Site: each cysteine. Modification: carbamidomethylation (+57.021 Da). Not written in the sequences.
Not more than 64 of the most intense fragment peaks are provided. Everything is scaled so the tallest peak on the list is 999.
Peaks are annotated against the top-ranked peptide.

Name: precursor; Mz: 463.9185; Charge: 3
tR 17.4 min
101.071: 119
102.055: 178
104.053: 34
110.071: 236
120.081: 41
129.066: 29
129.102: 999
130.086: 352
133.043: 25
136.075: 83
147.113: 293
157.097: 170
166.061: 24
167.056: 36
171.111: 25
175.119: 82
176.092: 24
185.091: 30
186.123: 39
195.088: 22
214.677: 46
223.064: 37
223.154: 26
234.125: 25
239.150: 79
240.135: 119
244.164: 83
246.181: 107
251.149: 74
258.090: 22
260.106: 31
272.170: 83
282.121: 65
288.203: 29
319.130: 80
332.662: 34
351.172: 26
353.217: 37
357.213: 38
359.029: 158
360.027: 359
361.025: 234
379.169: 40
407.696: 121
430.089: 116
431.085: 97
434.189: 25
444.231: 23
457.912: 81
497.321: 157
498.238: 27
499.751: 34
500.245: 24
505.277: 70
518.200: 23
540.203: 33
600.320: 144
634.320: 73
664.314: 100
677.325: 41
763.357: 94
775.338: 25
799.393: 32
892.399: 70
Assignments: 147.113 = y1 +K, 246.181 = y2 +V, 505.277 = y4 +MQ, 634.320 = y5 +E, 763.357 = y6 +E, 892.399 = y7 +E, 129.102 = y1-H2O, 130.086 = y1-NH3, 357.213 = y3-NH3, 239.150 = b2-H2O, 240.135 = b2-NH3, 353.217 = b3-NH3, 499.751 = b8-H2O++, 500.245 = b8-NH3++, 101.071 = a1, 457.912 = precursor-H2O+++, 102.055 = imm E, 104.053 = imm M
Leading candidate: QKIKEEEMQVK [99%]
PTMs: none
Chemical formula: C59H104N16O20S
Calculated mass: 1388.7334 Da
Intensity explained: 46%
From protein: Band 7 domain-containing protein (DPMN_150656, A0A9D4FI36)
Observed mass: 1388.734 Da

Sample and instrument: The sample under study is from Dreissena polymorpha. Enzymatic digestion was performed using trypsin. Recorded on Q Exactive.